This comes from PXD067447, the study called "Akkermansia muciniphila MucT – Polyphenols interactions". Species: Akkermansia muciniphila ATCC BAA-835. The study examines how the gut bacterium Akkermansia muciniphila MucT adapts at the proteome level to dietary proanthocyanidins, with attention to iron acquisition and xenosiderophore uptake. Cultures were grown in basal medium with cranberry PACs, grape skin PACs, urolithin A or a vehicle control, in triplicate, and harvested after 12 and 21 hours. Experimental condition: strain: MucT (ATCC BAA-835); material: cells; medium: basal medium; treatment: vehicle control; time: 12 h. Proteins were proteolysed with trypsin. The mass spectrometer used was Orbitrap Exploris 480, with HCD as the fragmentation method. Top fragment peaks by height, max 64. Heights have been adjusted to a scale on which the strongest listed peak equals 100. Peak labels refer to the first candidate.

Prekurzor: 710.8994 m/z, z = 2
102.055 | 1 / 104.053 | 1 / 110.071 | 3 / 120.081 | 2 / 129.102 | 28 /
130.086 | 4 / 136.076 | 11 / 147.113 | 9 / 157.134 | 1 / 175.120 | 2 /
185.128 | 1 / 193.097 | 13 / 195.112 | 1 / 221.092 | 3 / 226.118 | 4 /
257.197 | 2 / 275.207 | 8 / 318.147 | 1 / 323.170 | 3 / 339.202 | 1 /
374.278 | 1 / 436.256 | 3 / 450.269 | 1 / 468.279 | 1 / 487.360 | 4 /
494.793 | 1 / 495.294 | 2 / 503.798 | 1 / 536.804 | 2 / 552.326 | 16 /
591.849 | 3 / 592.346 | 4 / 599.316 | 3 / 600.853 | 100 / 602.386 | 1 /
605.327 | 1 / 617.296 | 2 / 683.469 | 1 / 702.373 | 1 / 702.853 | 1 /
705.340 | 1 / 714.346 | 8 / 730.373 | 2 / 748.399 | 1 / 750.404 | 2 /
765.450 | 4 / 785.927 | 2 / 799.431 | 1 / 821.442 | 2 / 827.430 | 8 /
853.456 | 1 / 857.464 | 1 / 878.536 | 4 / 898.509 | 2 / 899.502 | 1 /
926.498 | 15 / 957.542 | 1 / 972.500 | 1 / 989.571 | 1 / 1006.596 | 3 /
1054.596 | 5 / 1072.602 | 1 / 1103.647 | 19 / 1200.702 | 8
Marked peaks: 147.11 y1 +K, 275.21 y2 +K, 374.28 y3 +V, 487.36 y4 +L, 602.39 y5 +D, 765.45 y6 +Y, 878.54 y7 +L, 1006.60 y8 +Q, 503.80 y8++, 1103.65 y9 +P, 552.33 y9++, 1200.70 y10 +P, 600.85 y10++, 221.09 b2 +GY, 318.15 b3 +P, 129.10 y1-H2O, 130.09 y1-NH3, 257.20 y2-H2O, 989.57 y8-NH3, 494.79 y8-H2O++, 591.85 y10-H2O++, 592.35 y10-NH3++, 193.10 a2, 195.11 internal-PP, 226.12 internal-PQ, 323.17 internal-PPQ, 339.20 internal-PQL, 436.26 internal-PPQL, 599.32 internal-PPQLY, 617.30 internal-PQLYD, 714.35 internal-PPQLYD, 730.37 internal-PQLYDL, 136.08 Imm-Y
Top hit: GYPPQLYDLVKK
Conf.: 0.99
Next best: none in contention
Elemental formula: C68H105N15O18
Monoisotopic mass: 1419.7762 Da
Matched intensity: 80%
Source protein: Redoxin domain protein (Amuc_2173, B2UPV2)
Protein positions: 148-159
Taxon: Akkermansia muciniphila
Neutral mass: 1419.784 Da